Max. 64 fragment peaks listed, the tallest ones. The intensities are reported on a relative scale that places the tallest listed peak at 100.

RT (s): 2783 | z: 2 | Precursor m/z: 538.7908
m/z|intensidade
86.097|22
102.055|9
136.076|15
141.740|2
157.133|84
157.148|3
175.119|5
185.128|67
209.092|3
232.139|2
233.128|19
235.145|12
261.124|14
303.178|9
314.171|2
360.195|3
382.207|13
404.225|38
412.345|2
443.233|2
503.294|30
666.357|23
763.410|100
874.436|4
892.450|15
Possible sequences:
1) ALEPYVTAGR: very strong, 99%
Molecular formula: C48H77N13O15; Theoretical neutral mass: 1075.5662 Da; Matched intensity: 95%; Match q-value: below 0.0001; Precursor neutral mass: 1075.567 Da; Residues the ladder does not order: A1-L2
Peak identities: 86.097 (imm L/I), 102.055 (imm E), 136.076 (imm Y), 157.133 (a2), 175.119 (y1), 185.128 (b2), 232.139 (y2), 233.128 (internal-PY-CO), 261.124 (internal-PY), 303.178 (y3), 314.171 (b3), 382.207 (y7 2+), 404.225 (y4), 503.294 (y5), 666.357 (y6), 763.410 (y7), 874.436 (y8-H2O), 892.450 (y8)

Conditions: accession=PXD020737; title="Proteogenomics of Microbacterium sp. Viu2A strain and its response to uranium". Source species: Microbacterium sp. Experimental condition: strain: Viu2A. The protein sample was treated with trypsin for digestion. Instrument for these spectra: Q Exactive HF.